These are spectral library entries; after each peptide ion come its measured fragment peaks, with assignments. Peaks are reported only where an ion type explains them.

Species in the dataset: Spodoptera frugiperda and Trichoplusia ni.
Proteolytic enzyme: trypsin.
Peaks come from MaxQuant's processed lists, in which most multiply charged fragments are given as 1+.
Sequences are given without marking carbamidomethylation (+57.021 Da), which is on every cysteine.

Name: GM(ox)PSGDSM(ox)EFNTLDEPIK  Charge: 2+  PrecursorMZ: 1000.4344
129.10 / 92 y1-H2O;
147.11 / 315 y1;
205.06 / 325 b2;
357.14 / 647 PSGD internal;
357.25 / 999 y3;
468.28 / 315 y4-H2O;
486.29 / 444 y4;
601.33 / 159 y5;
714.41 / 134 y6;
815.45 / 120 y7;
889.89 / 108 y16-NH3++;
929.51 / 157 y8;
1076.56 / 514 y9;
1205.61 / 249 y10
Match probability: 0.99